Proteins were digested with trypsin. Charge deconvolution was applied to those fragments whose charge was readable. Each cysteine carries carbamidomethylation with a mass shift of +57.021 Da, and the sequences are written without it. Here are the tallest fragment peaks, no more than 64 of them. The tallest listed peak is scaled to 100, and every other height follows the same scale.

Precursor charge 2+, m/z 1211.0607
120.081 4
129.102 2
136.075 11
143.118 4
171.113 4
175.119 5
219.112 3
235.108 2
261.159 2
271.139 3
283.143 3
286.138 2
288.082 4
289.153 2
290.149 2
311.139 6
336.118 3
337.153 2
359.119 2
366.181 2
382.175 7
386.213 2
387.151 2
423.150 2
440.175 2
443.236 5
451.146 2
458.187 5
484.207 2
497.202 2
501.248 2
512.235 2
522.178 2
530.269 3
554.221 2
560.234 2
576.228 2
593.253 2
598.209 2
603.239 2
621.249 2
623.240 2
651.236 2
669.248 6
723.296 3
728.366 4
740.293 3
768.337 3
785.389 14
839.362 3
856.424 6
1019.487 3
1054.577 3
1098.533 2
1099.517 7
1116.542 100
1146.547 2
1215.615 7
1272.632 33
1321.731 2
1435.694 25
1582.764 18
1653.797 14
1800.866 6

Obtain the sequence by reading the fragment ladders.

The precursor has m/z 1211.0607 and charge 2+, which gives a neutral mass of 2420.107 Da.

Reading the y ions from the C-terminus, with water plus a proton (19.018) as the start:
y1 175.119: +156.101 = R
y3 386.213: +211.094 = a gap that may be N + P (this step gives no order)
y4 443.236: +57.023 = G
y5 530.269: +87.033 = S
y7 728.366: +198.097 = a gap that may be P + T (this step gives no order)
y8 785.389: +57.023 = G
y9 856.424: +71.035 = A
y10 1019.487: +163.063 = Y
y11 1116.542: +97.055 = P
y12 1215.615: +99.073 = V
y13 1272.632: +57.017 = G
y14 1435.694: +163.062 = Y
y15 1582.764: +147.070 = F
y16 1653.797: +71.033 = A
y17 1800.866: +147.069 = F
Remaining mass between the last y ion and MH+: 620.25 = residues left unassigned

b series, N-terminal residue first, counted from a proton (1.007):
b2 171.113: +170.106 = a gap that may be A + V, or G + L/I (this step gives no order)
b3 286.138: +115.025 = D
b5 458.187: +172.049 = a gap that may be D + G (this step gives no order)
b6 621.249: +163.062 = Y
b8 839.362: +218.113 = a gap that may be A + F (this step gives no order)

From these steps alone: (170.106 Da)D(172.049 Da)YFAFYGVPYAG(198.097 Da)SG(211.094 Da)R.

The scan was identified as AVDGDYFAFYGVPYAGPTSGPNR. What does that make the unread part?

170.106: AV, 170.106 by calculation
172.049: GD, 172.048 by calculation
198.097: PT, 198.100 by calculation
211.094: PN, 211.096 by calculation
Total: 2420.107 Da calculated, 2420.107 Da from the precursor.

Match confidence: firm, 99%
Annotation: 1116.542 (y11); 1272.632 (y13); 1435.694 (y14); 1582.764 (y15); 785.389 (y8); 1653.797 (y16); 136.075 (imm. Y); 1215.615 (y12); 1099.517 (y11-NH3); 382.175 (int YFA); 856.424 (y9); 1800.866 (y17); 311.139 (int YF); 443.236 (y4); 175.119 (y1); 458.187 (b5); 120.081 (imm. F); 728.366 (y7); 288.082 (int DGD); 143.118 (a2); 171.113 (b2); 336.118 (int GDY); 283.143 (int YF-CO); 839.362 (b8); 530.269 (y5); 219.112 (int FA); 1019.487 (y10); 440.175 (b5-H2O); 451.146 (int DGDY); 497.202 (int DYFA); 1098.533 (y11-H2O); 387.151 (int VDGD); 621.249 (b6); 286.138 (b3); 386.213 (y3); 593.253 (a6); 603.239 (b6-H2O); 235.108 (int YA); 366.181 (int FAF)